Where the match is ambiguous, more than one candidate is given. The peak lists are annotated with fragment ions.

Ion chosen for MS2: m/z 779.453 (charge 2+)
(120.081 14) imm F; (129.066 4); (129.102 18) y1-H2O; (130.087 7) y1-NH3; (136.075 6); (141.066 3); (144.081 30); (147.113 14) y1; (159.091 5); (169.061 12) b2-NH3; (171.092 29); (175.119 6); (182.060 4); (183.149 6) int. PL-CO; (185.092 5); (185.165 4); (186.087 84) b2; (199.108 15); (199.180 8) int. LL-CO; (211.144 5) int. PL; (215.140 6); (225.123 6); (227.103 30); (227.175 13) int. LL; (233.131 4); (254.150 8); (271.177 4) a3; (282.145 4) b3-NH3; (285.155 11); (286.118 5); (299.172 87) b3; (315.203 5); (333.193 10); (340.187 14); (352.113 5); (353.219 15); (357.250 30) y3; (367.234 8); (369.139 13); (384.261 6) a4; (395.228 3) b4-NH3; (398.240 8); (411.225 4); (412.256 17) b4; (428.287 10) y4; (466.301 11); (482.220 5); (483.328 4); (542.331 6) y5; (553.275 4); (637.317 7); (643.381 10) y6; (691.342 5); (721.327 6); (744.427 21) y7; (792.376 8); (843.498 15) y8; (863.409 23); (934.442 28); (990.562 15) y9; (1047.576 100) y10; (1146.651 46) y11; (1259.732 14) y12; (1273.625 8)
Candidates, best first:
1) GQLLVGFVTTNAPLK: 99%
Modified residues: none
Explained intensity: 60%
Bond coverage: 12 of 14
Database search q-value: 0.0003
From protein: Germin-like protein (LOC100842710, I1J1V9)
Residues: 124-138
Species: Brachypodium distachyon
Precursor neutral mass: 1556.891 Da
Stretches of unproven order: G1-Q2, P13-L14

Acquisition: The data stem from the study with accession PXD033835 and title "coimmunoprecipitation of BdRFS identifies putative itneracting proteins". Origin (species): Brachypodium distachyon. Sample conditions: material: leaf; health: healthy; extract: co-immunoprecipitation eluate, in-gel trypsin digest. Peptides were generated by digestion with trypsin. These spectra were measured on Q Exactive HF. Fragment peaks have been charge-reduced to 1+ wherever their charge could be determined.